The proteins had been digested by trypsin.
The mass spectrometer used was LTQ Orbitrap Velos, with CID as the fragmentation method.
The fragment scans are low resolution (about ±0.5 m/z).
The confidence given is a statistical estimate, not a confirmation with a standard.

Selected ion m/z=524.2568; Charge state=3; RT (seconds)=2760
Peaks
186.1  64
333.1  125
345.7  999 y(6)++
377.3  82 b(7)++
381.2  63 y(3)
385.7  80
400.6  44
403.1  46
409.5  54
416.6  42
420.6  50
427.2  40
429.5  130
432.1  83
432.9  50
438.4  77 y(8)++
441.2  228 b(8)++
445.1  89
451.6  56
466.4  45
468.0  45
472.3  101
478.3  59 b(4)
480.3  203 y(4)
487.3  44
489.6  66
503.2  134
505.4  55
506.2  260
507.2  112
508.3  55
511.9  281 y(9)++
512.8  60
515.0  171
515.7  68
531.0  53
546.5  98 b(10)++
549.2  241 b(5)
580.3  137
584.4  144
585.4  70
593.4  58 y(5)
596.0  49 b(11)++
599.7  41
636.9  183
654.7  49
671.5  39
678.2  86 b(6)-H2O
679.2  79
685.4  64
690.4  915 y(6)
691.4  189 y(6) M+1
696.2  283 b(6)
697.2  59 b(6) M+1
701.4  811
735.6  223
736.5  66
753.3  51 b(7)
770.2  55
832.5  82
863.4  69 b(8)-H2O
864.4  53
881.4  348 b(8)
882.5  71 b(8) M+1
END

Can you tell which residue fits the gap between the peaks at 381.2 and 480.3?
The separation is 99.1, consistent with valine (V) at residue mass 99.1.

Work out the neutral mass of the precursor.
Taking the proton mass 1.00728 off the m/z and then multiplying by 3 gives 1569.749 Da.

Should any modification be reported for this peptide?
Yes, it has oxidation on M13.

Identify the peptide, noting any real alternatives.
1. FDQSAFGQPIVSM[+15.9949]K (99%)

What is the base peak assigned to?
The peak at m/z 345.7 belongs to y(6)++, i.e. the last 6 residues (PIVSMK), charge 2+.

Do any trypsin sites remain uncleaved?
The peptide contains none.

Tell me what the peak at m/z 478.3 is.
The peak at m/z 478.3 is the ion b(4), which here means the first 4 residues (FDQS), charge 1+.

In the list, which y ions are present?
y3, y4, y5, y6, y8 and y9.